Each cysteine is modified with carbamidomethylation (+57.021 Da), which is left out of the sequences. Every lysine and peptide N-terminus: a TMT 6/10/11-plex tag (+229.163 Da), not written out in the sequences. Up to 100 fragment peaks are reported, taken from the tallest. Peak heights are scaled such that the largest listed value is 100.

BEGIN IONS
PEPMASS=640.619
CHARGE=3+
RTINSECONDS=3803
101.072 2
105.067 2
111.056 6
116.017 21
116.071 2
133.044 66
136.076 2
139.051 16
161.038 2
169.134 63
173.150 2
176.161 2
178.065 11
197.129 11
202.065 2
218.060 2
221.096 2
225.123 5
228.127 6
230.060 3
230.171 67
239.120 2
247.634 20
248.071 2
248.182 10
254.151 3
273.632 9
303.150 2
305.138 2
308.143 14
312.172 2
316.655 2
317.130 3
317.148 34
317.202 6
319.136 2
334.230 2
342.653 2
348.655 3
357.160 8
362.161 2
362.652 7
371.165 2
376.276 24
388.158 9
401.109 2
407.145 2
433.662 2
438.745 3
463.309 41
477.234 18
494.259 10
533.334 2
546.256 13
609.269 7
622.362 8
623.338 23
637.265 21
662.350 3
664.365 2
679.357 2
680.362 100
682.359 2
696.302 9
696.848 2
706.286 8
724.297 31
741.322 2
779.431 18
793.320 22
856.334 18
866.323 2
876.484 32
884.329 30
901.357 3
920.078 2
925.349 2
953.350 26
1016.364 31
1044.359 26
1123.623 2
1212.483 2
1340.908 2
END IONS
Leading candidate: SCCSCCPVGCSK
Conf.: 0.99
Modifications: only the fixed ones | Formula: C68[13C]8H128N20[15N]2O25S5 | Monoisotopic mass: 1918.8234 Da | Cleavages seen: 11 of 11 | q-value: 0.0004 | Source protein: Metallothionein-1 (Mt1, P02802)
Peak identities: 680.36 y4, 230.17 cleaved tag, 133.04 imm C(cam), 169.13 PV-CO internal, 463.31 y2, 876.48 y6, 1016.36 a6, 724.30 b4, 884.33 b5, 1044.36 b6, 376.28 y1, 623.34 y3, 793.32 y11-H2O²⁺, 637.27 b3, 779.43 y5, 856.33 a5, 477.23 b2, 197.13 PV internal, 696.30 a4, 357.16 CPV internal, 706.29 b4-H2O, 609.27 a3, 317.20 b1, 254.15 PVG internal, 438.75 y6²⁺, 662.35 y4-H2O, 230.06 CS-H2O internal, 317.13 VGC internal, 248.07 CS internal, 866.32 b5-H2O, 312.17 y3²⁺, 218.06 GC internal

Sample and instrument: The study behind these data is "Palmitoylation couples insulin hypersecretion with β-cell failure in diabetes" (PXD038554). The sample material stems from Mus musculus. Sample conditions: material: pancreatic islets; extract: acyl-RAC palmitoylated protein enrichment. Protease used: trypsin. MS/MS acquired on Q Exactive HF.